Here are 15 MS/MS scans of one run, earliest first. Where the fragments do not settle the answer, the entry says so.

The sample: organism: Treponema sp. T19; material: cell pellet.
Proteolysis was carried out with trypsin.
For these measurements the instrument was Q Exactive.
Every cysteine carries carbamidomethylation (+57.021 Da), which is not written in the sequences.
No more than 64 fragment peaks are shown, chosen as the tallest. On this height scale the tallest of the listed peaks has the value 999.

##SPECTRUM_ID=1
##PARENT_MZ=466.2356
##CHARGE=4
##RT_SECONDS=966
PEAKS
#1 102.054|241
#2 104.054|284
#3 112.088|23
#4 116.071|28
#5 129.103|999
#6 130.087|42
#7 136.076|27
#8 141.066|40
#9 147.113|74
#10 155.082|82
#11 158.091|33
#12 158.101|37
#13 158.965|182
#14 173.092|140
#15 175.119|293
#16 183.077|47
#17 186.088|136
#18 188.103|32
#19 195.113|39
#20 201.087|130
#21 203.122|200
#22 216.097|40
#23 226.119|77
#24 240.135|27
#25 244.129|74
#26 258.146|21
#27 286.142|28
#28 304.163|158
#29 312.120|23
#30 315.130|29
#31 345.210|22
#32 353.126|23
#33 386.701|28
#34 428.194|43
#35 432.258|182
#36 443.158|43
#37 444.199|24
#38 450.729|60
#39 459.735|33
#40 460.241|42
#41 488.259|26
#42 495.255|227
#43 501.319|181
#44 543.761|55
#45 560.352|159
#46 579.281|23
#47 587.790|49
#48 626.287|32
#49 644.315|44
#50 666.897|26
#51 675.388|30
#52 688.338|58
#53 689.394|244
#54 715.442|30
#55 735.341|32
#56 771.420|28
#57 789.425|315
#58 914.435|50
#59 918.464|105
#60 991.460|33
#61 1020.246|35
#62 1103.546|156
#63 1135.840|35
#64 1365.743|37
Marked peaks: none made
Peptide matches: no peptide assigned

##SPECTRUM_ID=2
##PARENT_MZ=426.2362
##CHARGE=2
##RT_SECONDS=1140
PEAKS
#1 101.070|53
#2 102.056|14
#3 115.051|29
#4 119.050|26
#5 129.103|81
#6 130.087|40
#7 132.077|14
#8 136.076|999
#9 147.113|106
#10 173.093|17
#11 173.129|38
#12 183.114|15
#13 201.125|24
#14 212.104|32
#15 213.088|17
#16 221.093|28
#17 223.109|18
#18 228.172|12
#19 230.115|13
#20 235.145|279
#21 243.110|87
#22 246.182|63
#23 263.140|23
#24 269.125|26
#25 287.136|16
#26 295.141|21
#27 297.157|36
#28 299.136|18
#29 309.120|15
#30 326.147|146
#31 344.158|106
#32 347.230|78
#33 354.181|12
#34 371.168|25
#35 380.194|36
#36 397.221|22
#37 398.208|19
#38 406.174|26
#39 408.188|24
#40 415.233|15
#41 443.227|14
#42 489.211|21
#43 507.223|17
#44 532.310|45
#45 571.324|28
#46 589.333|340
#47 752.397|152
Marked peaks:
- y1 +K, 147.113
- y2 +V, 246.182
- y3 +T, 347.230
- y5 +GQ, 532.310
- y6 +G, 589.333
- y7 +Y, 752.397
- b2 +VY, 263.140
- y1-H2O, 129.103
- y1-NH3, 130.087
- y2-H2O, 228.172
- y6-H2O, 571.324
- a2, 235.145
- internal GG, 115.051
- internal TV-CO, 173.129
- internal TV-H2O, 183.114
- internal TV, 201.125
- internal QT-H2O, 212.104
- internal YG, 221.093
- internal QT, 230.115
- internal GGQ, 243.110
- internal GQT-H2O, 269.125
- internal GQT, 287.136
- internal GGQT, 344.158
- internal YGGQ, 406.174
- immonium Q, 101.070
- immonium Y, 136.076
Peptide matches: {"VYGGQTVK": "probable"}
Monoisotopic mass: 850.4549 Da | Bonds covered: 6 of 7

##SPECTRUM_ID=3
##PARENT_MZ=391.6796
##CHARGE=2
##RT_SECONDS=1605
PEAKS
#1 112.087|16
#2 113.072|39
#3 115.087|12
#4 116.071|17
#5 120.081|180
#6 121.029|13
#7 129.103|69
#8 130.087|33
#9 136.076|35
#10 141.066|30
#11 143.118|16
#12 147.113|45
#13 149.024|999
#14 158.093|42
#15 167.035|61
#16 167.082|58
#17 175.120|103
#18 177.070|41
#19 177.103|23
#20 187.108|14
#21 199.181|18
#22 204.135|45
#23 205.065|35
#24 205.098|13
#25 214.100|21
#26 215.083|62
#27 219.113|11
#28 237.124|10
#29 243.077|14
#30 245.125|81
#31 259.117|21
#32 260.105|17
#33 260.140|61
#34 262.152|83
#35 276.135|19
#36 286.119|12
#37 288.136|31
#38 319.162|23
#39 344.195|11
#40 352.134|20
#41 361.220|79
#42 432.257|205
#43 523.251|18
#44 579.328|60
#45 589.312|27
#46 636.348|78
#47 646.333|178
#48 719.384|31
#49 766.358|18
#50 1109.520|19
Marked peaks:
- y1 +K, 147.113
- y2 +G, 204.135
- y3 +D, 319.162
- y5 +GF, 523.251
- b2 +QM, 260.105
- y1-H2O, 129.103
- y1-NH3, 130.087
- y2-NH3, 187.108
- b2-NH3, 243.077
- immonium F, 120.081
Peptide matches: {"QMGFDGK": "likely"}
Apparently also in the isolation window: M(ox)GFAVSR (2+, m/z 392.20): y1 175.120, b2 205.065, y2 262.152, b3 352.134, y3 361.220, y4 432.257, y5 579.328, y6 636.348

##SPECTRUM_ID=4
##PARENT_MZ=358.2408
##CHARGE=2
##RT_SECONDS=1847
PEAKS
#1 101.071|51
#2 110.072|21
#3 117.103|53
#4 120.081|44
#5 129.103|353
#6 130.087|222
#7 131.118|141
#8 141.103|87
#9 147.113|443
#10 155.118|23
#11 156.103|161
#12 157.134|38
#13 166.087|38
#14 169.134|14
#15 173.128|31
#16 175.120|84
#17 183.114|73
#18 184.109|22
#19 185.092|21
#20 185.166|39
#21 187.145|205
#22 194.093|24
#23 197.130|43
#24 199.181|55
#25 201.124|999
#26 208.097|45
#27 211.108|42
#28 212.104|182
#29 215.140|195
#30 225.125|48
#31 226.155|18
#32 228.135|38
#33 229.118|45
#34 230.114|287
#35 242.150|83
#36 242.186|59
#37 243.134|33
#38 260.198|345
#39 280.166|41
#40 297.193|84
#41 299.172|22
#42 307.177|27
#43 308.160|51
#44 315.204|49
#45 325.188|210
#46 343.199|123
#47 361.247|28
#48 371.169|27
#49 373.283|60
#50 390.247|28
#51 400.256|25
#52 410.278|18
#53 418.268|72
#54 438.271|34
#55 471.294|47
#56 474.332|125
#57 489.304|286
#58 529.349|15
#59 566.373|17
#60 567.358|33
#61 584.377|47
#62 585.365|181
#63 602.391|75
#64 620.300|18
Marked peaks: none made
Peptide matches: unknown

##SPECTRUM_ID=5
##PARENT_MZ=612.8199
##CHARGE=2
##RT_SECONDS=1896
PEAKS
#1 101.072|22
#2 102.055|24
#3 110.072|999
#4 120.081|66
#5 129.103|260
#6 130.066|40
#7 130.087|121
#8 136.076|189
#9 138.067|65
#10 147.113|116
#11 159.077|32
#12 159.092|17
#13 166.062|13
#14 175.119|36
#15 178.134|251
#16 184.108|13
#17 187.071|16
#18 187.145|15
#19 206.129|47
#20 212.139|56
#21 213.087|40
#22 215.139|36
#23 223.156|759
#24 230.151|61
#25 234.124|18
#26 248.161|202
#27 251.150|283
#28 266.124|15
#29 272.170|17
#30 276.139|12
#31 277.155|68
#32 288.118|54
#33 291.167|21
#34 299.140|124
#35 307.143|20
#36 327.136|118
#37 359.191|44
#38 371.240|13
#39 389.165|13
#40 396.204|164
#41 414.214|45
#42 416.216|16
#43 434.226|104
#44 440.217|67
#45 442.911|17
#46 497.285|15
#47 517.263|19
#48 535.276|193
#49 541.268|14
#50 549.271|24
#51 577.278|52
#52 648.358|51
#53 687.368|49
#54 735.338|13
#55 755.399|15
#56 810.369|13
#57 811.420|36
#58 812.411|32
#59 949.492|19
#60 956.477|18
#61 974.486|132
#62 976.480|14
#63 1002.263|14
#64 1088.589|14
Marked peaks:
- y1 +K, 147.113
- y3 +SG, 291.167
- y7, 687.368
- b2 +M(ox)K, 276.139
- y1-H2O, 129.103
- y1-NH3, 130.087
- b2-CH4SO, 212.139
- immonium Y, 136.076
Peptide matches: {"M(ox)KYVPDLASGK": "unlikely"}

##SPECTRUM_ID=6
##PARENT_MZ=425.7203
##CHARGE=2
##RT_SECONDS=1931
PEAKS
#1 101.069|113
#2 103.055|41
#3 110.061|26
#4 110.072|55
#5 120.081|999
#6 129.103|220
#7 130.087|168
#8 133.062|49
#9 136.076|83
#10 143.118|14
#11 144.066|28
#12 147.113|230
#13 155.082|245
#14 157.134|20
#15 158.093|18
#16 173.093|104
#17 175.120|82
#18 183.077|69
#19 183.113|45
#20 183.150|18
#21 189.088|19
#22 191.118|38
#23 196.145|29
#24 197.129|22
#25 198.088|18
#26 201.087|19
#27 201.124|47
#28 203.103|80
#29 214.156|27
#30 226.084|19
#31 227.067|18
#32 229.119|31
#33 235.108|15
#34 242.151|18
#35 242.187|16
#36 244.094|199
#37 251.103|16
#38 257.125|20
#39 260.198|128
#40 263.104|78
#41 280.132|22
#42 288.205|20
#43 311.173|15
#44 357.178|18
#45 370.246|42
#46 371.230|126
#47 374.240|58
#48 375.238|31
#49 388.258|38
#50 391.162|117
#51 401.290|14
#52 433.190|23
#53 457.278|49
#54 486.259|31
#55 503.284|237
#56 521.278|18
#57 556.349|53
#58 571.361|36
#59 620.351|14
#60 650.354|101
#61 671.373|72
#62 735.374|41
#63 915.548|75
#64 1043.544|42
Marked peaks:
- y1 +K, 147.113
- y2 +I, 260.198
- y3 +Q, 388.258
- y4 +D, 503.284
- y5 +F, 650.354
- b2 +EA, 201.087
- y1-H2O, 129.103
- y1-NH3, 130.087
- y2-H2O, 242.187
- y3-H2O, 370.246
- y3-NH3, 371.230
- y4-NH3, 486.259
- b2-H2O, 183.077
- a2, 173.093
- internal QI-CO, 214.156
- internal FD-CO, 235.108
- internal QI, 242.151
- internal DQ, 244.094
- internal FD, 263.104
- internal DQI, 357.178
- internal FDQ, 391.162
- immonium F, 120.081
Peptide matches: {"EAFDQIK": "probable"}
Monoisotopic mass: 849.4232 Da | Bonds covered: 5 of 6

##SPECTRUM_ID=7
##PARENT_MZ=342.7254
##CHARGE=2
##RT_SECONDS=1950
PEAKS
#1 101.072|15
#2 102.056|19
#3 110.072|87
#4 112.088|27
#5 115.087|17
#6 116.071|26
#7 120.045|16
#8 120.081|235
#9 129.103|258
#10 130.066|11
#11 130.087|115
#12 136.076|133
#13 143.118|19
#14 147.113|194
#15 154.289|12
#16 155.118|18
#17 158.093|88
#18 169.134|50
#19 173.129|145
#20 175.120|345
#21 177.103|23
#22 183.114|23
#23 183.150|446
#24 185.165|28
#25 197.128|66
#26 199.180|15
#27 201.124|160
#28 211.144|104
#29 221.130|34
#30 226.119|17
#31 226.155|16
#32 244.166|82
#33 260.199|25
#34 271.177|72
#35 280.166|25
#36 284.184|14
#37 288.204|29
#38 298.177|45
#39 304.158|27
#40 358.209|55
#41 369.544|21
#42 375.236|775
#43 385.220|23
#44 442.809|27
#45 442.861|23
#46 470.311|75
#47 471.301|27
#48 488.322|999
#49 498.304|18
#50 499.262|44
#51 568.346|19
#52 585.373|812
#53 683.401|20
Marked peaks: none made
Peptide matches: none found

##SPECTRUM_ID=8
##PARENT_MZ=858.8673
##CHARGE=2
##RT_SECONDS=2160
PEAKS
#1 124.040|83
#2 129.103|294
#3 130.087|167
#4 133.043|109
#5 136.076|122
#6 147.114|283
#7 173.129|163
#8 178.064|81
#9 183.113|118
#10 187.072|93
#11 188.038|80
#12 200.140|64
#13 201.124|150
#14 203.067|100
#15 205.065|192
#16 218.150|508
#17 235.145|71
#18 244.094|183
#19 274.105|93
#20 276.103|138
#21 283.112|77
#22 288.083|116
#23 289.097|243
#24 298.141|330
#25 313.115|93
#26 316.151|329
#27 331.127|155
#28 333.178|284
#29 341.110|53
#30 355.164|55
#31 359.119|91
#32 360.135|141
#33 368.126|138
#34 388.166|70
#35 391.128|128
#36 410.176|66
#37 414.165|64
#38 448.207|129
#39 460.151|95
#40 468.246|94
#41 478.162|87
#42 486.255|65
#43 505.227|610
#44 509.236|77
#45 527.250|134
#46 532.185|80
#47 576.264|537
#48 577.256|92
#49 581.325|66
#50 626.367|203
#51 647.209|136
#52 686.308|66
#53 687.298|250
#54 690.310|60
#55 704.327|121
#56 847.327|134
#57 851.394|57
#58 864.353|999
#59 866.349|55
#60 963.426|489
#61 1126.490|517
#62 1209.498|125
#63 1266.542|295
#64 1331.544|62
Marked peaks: none made
Peptide matches: none found

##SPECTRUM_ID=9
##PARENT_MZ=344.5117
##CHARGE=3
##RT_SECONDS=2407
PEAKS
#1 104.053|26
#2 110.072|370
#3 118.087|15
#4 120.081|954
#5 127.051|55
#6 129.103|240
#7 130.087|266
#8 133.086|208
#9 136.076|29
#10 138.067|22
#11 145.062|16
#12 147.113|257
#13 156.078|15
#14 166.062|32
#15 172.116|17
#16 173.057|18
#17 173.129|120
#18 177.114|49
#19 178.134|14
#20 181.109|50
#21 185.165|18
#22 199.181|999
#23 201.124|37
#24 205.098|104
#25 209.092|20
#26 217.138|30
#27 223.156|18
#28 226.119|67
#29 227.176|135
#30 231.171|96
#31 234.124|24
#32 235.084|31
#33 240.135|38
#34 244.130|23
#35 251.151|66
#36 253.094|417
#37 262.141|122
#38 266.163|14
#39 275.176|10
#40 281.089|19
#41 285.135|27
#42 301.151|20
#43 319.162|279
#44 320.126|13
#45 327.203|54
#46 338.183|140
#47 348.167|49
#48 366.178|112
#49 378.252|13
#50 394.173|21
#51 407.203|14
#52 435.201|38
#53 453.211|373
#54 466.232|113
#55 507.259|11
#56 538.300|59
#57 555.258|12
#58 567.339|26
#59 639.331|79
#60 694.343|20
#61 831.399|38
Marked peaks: none made
Peptide matches: no confident match

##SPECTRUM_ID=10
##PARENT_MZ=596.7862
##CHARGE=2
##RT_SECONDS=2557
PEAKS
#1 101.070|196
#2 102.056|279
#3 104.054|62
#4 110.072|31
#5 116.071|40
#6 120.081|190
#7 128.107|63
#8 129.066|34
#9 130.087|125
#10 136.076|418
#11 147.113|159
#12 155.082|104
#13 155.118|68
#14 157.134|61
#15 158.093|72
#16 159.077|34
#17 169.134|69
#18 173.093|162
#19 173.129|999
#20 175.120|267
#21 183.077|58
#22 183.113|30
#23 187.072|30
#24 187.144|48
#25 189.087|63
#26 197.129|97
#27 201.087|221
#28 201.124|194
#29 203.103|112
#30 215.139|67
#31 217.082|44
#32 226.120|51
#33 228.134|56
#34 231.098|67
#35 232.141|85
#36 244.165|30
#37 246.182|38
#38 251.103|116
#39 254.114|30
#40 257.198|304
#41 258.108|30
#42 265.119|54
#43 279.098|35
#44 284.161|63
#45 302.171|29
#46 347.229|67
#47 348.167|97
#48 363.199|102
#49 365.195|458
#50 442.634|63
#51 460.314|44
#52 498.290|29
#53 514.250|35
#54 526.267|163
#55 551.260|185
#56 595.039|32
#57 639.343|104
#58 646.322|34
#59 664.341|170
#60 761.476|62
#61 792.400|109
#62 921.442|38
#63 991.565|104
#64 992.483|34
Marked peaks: none made
Peptide matches: not identified
Seems to contain ions of: TVTESTLITVK (2+, m/z 596.35): y1 147.113, b2 201.124, y2 246.182, b3 302.171, y3 347.229, y4 460.314, y7 761.476, y9 991.565

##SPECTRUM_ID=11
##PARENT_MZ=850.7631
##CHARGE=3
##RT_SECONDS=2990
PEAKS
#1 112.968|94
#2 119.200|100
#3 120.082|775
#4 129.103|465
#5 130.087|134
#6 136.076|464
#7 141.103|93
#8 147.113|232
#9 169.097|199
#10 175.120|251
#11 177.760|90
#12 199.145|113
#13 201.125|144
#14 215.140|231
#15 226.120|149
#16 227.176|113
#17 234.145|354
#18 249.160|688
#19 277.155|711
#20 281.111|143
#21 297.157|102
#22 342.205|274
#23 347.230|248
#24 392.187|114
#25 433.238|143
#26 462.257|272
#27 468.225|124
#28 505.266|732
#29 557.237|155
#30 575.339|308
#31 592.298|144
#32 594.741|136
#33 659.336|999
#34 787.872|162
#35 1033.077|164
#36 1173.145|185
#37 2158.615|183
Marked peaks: none made
Peptide matches: no reliable match

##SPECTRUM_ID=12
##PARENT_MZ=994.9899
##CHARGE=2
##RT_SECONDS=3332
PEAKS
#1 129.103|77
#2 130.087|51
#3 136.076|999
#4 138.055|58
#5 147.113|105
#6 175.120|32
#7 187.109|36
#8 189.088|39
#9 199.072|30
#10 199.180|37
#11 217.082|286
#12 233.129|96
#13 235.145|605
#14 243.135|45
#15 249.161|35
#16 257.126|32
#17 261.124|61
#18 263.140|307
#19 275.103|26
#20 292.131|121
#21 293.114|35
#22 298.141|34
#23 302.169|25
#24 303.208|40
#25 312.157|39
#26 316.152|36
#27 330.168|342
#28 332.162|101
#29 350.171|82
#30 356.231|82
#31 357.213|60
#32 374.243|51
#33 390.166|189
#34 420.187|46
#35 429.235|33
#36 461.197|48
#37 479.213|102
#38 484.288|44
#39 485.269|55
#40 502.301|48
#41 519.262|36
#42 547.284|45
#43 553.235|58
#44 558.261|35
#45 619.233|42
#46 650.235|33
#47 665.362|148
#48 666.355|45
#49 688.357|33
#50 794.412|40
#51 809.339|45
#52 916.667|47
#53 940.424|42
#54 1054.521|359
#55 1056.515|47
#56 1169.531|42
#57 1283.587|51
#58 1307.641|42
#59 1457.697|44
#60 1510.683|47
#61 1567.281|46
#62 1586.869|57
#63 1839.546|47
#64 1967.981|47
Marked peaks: none made
Peptide matches: no confident match
Seems to contain ions of: YVSELIDNPYEYQQVK (2+, m/z 994.49): y1 147.113, b2 263.140, b3 350.171, b4 479.213, y4 502.301, y5 665.362, y8 1054.521, y10 1283.587

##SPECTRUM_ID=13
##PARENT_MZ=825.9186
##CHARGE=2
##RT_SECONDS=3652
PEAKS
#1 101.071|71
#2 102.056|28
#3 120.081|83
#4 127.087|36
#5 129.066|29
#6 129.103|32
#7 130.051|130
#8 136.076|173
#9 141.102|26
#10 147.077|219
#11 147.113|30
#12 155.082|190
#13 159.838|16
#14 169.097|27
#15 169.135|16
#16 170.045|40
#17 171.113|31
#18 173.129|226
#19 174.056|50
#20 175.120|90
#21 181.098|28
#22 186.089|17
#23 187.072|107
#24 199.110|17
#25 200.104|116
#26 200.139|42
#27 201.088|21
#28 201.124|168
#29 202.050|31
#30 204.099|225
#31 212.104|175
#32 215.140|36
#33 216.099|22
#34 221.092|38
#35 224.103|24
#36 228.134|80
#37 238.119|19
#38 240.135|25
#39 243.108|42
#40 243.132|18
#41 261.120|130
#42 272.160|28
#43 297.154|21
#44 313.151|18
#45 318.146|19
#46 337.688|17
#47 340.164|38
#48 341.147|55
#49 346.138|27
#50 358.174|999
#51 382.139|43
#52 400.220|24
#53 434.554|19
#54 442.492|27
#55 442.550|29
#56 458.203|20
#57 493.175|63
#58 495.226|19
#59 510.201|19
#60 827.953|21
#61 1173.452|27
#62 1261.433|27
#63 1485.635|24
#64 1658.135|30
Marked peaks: none made
Peptide matches: not identified

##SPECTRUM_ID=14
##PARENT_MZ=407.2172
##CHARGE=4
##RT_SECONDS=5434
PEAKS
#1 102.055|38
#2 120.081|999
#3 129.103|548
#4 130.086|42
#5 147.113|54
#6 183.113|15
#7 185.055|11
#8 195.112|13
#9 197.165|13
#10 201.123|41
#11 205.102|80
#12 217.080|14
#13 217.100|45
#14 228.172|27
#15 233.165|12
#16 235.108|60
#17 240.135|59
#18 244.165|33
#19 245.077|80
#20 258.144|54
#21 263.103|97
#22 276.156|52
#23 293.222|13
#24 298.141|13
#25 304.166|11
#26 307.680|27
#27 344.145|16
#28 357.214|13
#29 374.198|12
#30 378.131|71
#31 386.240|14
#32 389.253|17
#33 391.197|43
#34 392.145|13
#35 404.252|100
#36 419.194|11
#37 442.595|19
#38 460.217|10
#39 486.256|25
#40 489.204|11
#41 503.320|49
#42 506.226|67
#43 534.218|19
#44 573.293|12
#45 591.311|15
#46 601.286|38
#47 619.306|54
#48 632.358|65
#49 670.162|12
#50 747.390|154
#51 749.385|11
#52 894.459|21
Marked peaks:
- y1 +K, 147.113
- y13++, 749.385
- b3 +KLD, 357.214
- b5++ +SA, 258.144
- b11++, 619.306
- y1-H2O, 129.103
- y1-NH3, 130.086
- y4-H2O, 486.256
- immonium E, 102.055
Peptide matches: {"KLDSALDEHIDEIK": "likely"}

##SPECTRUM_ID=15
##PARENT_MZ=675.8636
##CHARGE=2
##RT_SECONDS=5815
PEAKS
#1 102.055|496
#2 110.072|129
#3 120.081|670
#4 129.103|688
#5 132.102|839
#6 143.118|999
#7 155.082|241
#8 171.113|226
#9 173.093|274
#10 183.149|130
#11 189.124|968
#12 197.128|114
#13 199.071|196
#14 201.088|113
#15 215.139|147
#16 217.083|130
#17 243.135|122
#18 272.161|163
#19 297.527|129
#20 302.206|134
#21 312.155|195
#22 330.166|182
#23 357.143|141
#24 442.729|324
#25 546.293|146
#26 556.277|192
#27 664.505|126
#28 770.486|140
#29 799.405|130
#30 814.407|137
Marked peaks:
- y1 +L, 132.102
- y2 +G, 189.124
- y3 +L, 302.206
- b3 +TGI, 272.161
- y2-H2O, 171.113
- internal ELS-H2O, 312.155
- internal ELS, 330.166
- immonium E, 102.055
- immonium F, 120.081
Peptide matches: {"TGIFTAELSELGL": "likely"}